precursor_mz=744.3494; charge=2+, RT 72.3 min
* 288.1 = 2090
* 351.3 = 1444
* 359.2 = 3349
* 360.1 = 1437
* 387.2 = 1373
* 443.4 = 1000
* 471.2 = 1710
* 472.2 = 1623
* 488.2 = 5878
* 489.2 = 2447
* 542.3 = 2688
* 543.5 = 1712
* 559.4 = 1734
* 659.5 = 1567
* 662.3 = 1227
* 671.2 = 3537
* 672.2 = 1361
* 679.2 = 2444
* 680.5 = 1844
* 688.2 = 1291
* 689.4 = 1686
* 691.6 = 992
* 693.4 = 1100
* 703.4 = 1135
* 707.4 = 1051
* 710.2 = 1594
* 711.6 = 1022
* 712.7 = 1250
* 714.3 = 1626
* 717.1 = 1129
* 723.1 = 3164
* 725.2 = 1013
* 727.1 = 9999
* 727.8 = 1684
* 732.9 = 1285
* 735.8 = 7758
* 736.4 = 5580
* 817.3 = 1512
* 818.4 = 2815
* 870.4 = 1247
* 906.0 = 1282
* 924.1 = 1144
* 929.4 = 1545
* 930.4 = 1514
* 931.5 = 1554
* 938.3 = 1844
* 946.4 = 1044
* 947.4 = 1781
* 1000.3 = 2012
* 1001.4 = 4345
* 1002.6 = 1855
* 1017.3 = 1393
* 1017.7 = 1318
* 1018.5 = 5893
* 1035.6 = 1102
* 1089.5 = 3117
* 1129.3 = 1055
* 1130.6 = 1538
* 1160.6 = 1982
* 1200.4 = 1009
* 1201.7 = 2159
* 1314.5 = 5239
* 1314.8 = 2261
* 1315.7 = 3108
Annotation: 288.1: y2+, 359.2: y3+, 471.2: b6+ or y4-NH3+, 488.2: y4+, 489.2: y4+ isotope, 542.3: b7+ or y5-NH3+, 671.2: b8+, 672.2: b8+ isotope, 680.5: y13++, 688.2: y6+, 817.3: y7+, 929.4: b10+ or y8-NH3+, 946.4: y8+, 1000.3: b11+, 1017.3: y9+, 1129.3: b12+, 1200.4: b13+
Proposed peptide: GAEAAAAEEEAEALR [near certain, 99%]
Chemical formula: C60H98N18O26 | Calculated monoisotopic mass: 1486.6900 Da | Bond coverage: 8 of 14 | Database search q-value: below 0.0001 | Observed mass: 1486.684 Da

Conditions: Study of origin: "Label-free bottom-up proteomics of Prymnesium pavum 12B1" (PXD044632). Taxonomy: Prymnesium parvum. Digest: trypsin. Measured on Orbitrap Fusion (CID). Fragment tolerance: 0.5 m/z.